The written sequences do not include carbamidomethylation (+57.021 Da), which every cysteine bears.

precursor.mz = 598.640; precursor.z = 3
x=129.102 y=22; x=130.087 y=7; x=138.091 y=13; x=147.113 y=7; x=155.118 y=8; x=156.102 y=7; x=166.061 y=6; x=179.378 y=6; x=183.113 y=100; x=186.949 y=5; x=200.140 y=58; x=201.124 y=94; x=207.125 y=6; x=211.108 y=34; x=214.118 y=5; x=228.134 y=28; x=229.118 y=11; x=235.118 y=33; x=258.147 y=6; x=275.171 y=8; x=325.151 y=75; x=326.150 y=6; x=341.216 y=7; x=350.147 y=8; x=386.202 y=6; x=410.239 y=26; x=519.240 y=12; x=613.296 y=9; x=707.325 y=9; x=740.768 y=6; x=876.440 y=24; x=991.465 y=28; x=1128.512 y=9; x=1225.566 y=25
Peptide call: EVNILPHDTQKDEQK (secure, 99%)
Mods: none
Molecular formula: C76H124N22O28
Theoretical neutral mass: 1792.8955 Da
Matched intensity: 75%
Backbone bonds with an ion: 8 of 14
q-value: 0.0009
Order taken from the database: E1-V2, N3-L5, T9-K11, D12-E13
Peak labels:
a2: 201.124
b3-H2O: 325.151
internal NI-CO: 200.140
b2-H2O: 211.108
internal PH: 235.118
internal NI: 228.134
y8: 991.465
y10: 1225.566
y7: 876.440
y1-H2O: 129.102
y2(2+): 138.091
y4: 519.240
b2: 229.118
y9: 1128.512
y10(2+): 613.296
y2: 275.171
internal PHD: 350.147
internal NIL: 341.216
y1: 147.113
y1-NH3: 130.087
y3-H2O: 386.202
y2-NH3: 258.147
internal PH-CO: 207.125
internal VN: 214.118

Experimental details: Sample from Sordaria macrospora. Sample conditions: genotype: wild type; medium: SWG medium. For digestion, trypsin was used. The spectra come from Q Exactive HF, and fragmentation was by HCD.